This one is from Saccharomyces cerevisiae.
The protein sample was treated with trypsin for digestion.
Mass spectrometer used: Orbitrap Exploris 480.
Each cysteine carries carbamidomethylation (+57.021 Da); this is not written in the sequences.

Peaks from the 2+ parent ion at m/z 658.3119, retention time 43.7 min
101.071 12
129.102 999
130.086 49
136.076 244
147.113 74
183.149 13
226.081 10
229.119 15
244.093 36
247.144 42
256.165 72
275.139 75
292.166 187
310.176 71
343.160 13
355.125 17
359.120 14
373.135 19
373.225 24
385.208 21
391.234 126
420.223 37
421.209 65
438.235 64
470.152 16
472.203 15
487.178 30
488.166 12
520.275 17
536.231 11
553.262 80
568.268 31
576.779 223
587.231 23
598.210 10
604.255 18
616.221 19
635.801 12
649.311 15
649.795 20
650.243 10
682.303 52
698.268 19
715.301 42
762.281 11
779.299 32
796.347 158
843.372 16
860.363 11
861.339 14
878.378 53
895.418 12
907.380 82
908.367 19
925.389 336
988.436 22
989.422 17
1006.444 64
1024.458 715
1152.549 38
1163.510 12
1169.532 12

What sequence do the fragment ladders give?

For precursor m/z 658.3119 and charge 2+: neutral mass 1314.609 Da.

The y ladder begins at 19.018 (water plus a proton) and is read from the C-terminus:
y1 147.113: +128.095 = K
y2 310.176: +163.063 = Y
y3 438.235: +128.059 = Q
y4 553.262: +115.027 = D
y5 682.303: +129.041 = E
y6 796.347: +114.044 = N
y7 925.389: +129.042 = E
y8 1024.458: +99.069 = V
y9 1152.549: +128.091 = K
What remains between the final y ion and the whole peptide (MH+)? 163.07 = Y

b series, N-terminal residue first, counted from a proton (1.007):
b2 292.166: +291.159 = a gap (could be K + Y, in either order)
b3 391.234: +99.068 = V
b4 520.275: +129.041 = E
b ion 1006.444: +486.169 = residues not identified by this step
The whole peptide (MH+ - H2O) lies 291.16 above the last b ion, matching a gap (could be K + Y, in either order)

For the matched peptide, YKVENEDQYK, the calculated mass is 1314.609 Da.

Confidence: confident
Fragment annotation: 147.113 (y1); 310.176 (y2); 438.235 (y3); 553.262 (y4); 682.303 (y5); 796.347 (y6); 925.389 (y7); 1024.458 (y8); 1152.549 (y9); 576.779 (y9^2); 292.166 (b2); 391.234 (b3); 520.275 (b4); 1006.444 (b8); 129.102 (y1-H2O); 130.086 (y1-NH3); 420.223 (y3-H2O); 421.209 (y3-NH3); 536.231 (y4-NH3); 907.380 (y7-H2O); 908.367 (y7-NH3); 568.268 (y9-NH3^2); 275.139 (b2-NH3); 373.225 (b3-H2O); 988.436 (b8-H2O); 989.422 (b8-NH3); 649.311 (precursor-H2O^2); 649.795 (precursor-NH3^2); 226.081 (internal-EN-H2O); 229.119 (internal-VE); 244.093 (internal-EN); 343.160 (internal-VEN); 355.125 (internal-ENE-H2O); 359.120 (internal-NED); 373.135 (internal-ENE); 472.203 (internal-VENE); 487.178 (internal-NEDQ); 101.071 (imm Q); 136.076 (imm Y)